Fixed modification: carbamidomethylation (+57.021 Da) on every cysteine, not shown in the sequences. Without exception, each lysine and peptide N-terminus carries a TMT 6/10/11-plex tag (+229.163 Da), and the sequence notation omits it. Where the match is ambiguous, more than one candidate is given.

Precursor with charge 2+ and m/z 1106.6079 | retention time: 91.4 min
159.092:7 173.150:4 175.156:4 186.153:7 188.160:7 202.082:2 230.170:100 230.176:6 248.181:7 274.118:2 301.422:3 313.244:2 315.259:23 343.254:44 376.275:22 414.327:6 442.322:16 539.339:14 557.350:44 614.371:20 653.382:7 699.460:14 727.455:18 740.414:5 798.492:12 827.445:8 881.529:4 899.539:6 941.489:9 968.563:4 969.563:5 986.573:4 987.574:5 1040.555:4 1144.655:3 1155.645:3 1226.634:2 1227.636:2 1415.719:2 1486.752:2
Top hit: LVDGLATSWVNSSNYK (confidence 0.99)
Molecular formula: C94[13C]8H160N22[15N]2O30 | Precursor mass error: +3.2 ppm | Share of listed intensity explained: 88% | Bond coverage: 15 of 15 | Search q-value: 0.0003 | Source protein: CLIP-associating protein 1 (Clasp1, Q80TV8) | Location: 50-65 | Order not fixed by the main ion series: none
Labelled peaks:
- 159.092: imm(W)
- 202.082: internal NS
- 230.170: cleaved tag
- 274.118: internal SW
- 315.259: a1
- 343.254: b1
- 376.275: y1
- 414.327: a2
- 442.322: b2
- 539.339: y2
- 557.350: b3
- 614.371: b4
- 653.382: y3
- 699.460: a5
- 727.455: b5
- 740.414: y4
- 798.492: b6
- 827.445: y5
- 881.529: b7-H2O
- 899.539: b7
- 941.489: y6
- 968.563: b8-H2O
- 969.563: b8-H2O iso1
- 986.573: b8
- 1040.555: y7
- 1226.634: y8
- 1227.636: y8 iso1

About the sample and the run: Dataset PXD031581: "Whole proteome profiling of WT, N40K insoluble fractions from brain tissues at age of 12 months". The origin of the sample is Mus musculus. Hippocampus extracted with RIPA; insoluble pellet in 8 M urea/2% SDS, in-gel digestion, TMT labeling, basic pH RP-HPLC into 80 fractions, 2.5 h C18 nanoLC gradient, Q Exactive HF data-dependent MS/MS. The sample: run type: fraction series; material: hippocampus; time: 12 months of age; extract: RIPA-insoluble fraction (8 M urea, 2% SDS); tmt mix: wild type and N40K transgenic; fraction: 29. The protease here was trypsin. The spectra come from Q Exactive HF, and fragmentation was by HCD.